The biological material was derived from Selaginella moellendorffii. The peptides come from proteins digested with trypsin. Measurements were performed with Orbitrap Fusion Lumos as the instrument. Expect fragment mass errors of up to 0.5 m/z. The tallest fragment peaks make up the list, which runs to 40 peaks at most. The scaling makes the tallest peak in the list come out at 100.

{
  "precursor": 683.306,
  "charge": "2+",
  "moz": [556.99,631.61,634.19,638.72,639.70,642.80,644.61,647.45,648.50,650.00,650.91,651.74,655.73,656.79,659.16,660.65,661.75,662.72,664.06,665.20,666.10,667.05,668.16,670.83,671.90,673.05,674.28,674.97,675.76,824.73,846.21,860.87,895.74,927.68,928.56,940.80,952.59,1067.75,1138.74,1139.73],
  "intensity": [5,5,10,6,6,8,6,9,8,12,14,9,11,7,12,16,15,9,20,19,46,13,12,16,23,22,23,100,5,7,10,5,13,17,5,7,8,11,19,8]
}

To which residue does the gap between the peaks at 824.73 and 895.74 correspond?
Between the peaks lies a gap of 71.01, matching alanine (A), for which the residue mass is 71.04.

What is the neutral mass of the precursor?
1364.597 Da = 2 × (m/z − 1.00728).

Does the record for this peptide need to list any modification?
No, none to report.

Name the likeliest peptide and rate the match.
NIADGANDEYQR (very high)

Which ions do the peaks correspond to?
b7-18 (638.72), b7-17 (639.70), y6 (824.73), y7 (895.74), y8 (952.59), y9 (1067.75), y10 (1138.74), y10 M+1 (1139.73)

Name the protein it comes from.
RRM domain-containing protein (SELMODRAFT_446354, D8SQP6), residues 1265 to 1276.

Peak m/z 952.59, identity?
The peak at m/z 952.59 is assigned to y8, which represents the last 8 residues (GANDEYQR), charge 1+.

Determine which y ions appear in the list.
y6, y7, y8, y9 and y10.